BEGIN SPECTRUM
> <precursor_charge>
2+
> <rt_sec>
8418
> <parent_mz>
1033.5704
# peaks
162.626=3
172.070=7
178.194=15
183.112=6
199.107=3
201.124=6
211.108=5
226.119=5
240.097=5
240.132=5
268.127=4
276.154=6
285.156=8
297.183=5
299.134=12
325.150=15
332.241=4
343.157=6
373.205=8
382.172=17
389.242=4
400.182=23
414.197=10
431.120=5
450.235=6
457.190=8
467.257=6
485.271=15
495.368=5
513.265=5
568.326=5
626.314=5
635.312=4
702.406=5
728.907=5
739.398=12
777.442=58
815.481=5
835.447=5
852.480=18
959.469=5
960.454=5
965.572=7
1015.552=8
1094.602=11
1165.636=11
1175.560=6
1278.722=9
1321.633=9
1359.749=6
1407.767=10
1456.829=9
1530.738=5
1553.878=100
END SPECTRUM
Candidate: EVNGIPPTTTQILLEALEK, probability 99%
PTMs: none | Molecular formula: C92H156N22O31 | Precursor mass error: -2.1 ppm | Bonds covered: 9 of 18 | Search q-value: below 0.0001 | From protein: Receptor-type tyrosine-protein phosphatase S (PTPRS, Q13332) | Organism: Homo sapiens
Fragment ions:
  172.070 int(NG)
  199.107 int(PT)
  201.124 a2
  211.108 b2-18
  276.154 y2
  285.156 int(NGI)
  325.150 b3-18
  343.157 b3
  382.172 b4-18
  389.242 y3
  400.182 b4
  485.271 a5
  513.265 b5
  626.314 int(PPTTTQ)
  702.406 y6
  728.907 y13^2
  777.442 y14^2
  815.481 y7
  1359.749 y12
  1456.829 y13
  1553.878 y14

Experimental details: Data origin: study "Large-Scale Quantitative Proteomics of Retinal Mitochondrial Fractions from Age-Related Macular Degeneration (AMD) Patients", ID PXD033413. Sampled organism(s): Homo sapiens. Conditions of this sample: material: retinal pigment epithelium, organelle-enriched fraction; clinical group: early AMD (Minnesota Grading System stage 2). Digestion protease: trypsin. The experiment used Orbitrap Fusion Lumos as its mass spectrometer.